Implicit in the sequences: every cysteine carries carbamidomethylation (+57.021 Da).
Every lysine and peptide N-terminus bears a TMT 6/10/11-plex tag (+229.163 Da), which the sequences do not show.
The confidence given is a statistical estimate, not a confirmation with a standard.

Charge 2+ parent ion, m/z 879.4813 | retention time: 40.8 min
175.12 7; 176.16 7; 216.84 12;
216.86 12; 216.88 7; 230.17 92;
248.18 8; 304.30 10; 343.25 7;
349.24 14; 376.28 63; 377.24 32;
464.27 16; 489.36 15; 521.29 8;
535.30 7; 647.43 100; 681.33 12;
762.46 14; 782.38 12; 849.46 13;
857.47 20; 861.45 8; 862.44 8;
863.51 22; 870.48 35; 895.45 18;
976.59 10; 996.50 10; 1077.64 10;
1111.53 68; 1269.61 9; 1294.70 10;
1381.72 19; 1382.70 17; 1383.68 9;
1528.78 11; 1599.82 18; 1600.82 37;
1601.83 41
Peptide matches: {"FSGCTLTDGTLK": "99%"}
Theoretical neutral mass: 1756.9435 Da | Bond coverage: 10 of 11 | From protein: Vacuolar protein sorting-associated protein 53 homolog (Vps53, A6HGU5) | Species: Rattus norvegicus | Observed mass: 1756.948 Da
Fragment assignments:
175.12 7 "?"; 176.16 7 "?"; 216.84 12 "?";
216.86 12 "?"; 216.88 7 "?"; 230.17 92 "tag ion";
248.18 8 "?"; 304.30 10 "?"; 343.25 7 "?";
349.24 14 "a1"; 376.28 63 "y1"; 377.24 32 "b1";
464.27 16 "b2"; 489.36 15 "y2"; 521.29 8 "b3";
535.30 7 "?"; 647.43 100 "y4"; 681.33 12 "b4";
762.46 14 "y5"; 782.38 12 "b5"; 849.46 13 "?";
857.47 20 "?"; 861.45 8 "?"; 862.44 8 "?";
863.51 22 "y6"; 870.48 35 "prec-H2O²⁺"; 895.45 18 "b6";
976.59 10 "y7"; 996.50 10 "b7"; 1077.64 10 "y8";
1111.53 68 "b8"; 1269.61 9 "b10"; 1294.70 10 "y10";
1381.72 19 "y11"; 1382.70 17 "b11"; 1383.68 9 "?";
1528.78 11 "?"; 1599.82 18 "?"; 1600.82 37 "?";
1601.83 41 "?"

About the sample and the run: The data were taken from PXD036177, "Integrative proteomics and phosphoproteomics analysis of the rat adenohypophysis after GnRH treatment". Species: Rattus norvegicus. Conditions of this sample: material: adenohypophysis; multiplexed conditions: negative control and GnRH (gonadorelin) treated. The enzyme used for digestion was trypsin. The instrument was Q Exactive HF, and the fragmentation method was HCD.